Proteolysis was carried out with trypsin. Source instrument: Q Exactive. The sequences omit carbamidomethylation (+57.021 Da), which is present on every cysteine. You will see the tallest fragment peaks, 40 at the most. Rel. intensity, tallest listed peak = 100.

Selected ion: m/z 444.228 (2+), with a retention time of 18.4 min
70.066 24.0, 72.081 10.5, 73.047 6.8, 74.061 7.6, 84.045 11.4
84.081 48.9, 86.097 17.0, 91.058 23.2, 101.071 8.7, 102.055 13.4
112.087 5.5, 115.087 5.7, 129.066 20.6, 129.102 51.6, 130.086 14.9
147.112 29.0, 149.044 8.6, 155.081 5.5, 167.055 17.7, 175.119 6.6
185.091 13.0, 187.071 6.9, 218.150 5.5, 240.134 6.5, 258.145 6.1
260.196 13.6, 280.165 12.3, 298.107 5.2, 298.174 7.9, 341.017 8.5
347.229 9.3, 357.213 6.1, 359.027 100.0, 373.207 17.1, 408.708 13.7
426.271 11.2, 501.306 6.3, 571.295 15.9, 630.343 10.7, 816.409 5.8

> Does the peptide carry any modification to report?
None to report.

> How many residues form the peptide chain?
8 residues in total.

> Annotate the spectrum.
129.102 (y1-H2O); 84.081 (imm K-NH3); 147.112 (y1); 70.066 (imm P); 129.066 (b2); 373.207 (y3); 130.086 (y1-NH3); 408.708 (y7 2+); 102.055 (imm E); 84.045 (imm E-H2O); 630.343 (y5); 101.071 (a2); 501.306 (y4); 258.145 (y2-H2O); 816.409 (y7)

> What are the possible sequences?
AGEEKPEK (99%)

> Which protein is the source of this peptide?
PEST proteolytic signal-containing nuclear protein (PCNP, F6R4G2, Macaca mulatta), residues 6 to 13; the same sequence is also encoded elsewhere (other genes: 3).

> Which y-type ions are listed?
y1, y3, y4, y5 and y7.

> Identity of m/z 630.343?
At m/z 630.343 the ion is y5, which denotes the last 5 residues (EKPEK), charge 1+.